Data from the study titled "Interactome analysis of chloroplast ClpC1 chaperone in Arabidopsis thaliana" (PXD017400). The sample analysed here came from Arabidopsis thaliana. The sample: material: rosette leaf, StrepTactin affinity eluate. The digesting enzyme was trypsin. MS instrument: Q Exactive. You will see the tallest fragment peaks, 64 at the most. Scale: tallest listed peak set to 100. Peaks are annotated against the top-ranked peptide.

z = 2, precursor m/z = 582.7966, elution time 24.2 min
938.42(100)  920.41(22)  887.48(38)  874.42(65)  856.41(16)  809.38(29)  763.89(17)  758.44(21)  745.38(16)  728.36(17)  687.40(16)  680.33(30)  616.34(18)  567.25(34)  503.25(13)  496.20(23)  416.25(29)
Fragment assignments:
m/z 496.20: y4
m/z 567.25: y5 +A
m/z 680.33: y6 +L
m/z 809.38: y7 +E
m/z 938.42: y8 +E
m/z 503.25: y5-CH4SO
m/z 616.34: y6-CH4SO
m/z 874.42: y8-CH4SO
m/z 920.41: y8-H2O
Plausible peptides: {"LIEELADM[+15.9949]SK": "very strong"}
Monoisotopic mass: 1163.5744 Da
Mass error: +3.7 ppm
Backbone bonds with an ion: 5 of 9
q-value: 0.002
Neutral mass: 1163.579 Da